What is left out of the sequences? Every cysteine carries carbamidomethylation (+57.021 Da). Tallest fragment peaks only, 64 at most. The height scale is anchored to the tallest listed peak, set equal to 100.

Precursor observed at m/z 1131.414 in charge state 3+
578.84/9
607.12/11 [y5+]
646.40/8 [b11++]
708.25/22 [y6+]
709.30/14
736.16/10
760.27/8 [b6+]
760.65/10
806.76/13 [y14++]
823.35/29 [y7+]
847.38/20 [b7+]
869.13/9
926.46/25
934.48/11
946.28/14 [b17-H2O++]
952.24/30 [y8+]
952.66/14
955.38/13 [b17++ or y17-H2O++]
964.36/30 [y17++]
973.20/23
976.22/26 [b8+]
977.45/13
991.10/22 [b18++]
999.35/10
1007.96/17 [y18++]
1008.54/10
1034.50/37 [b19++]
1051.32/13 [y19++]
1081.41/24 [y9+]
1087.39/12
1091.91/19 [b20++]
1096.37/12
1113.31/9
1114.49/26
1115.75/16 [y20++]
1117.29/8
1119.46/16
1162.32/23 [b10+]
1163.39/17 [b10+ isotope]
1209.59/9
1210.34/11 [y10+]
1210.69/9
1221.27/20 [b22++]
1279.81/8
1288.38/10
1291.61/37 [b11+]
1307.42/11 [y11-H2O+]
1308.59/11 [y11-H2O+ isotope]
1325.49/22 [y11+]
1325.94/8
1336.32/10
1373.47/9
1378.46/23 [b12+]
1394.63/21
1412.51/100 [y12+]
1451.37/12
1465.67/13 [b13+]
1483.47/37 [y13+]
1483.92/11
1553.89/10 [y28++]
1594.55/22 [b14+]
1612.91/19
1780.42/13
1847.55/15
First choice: REEEESSEGEESSEGEEASDEEEDTDGMER - 99%
Modifications: none | Elemental formula: C127H194N36O71S | Theoretical neutral mass: 3391.2397 Da | Share of listed intensity explained: 65% | Backbone bonds with an ion: 19 of 29 | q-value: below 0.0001 | Protein match: Procollagen-proline 4-dioxygenase (AB1Y20_017205, A0AB34I7U6) | Protein positions: 78-107

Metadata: Organism(s): Prymnesium parvum. Experimental condition: strain: 12B1; material: lyophilized cell pellet; extract: tryptic peptides (urea/SDS lysate). The protease here was trypsin. Acquisition details: instrument Orbitrap Fusion, fragmentation CID. Fragment masses are of low resolution, good to about 0.5 m/z.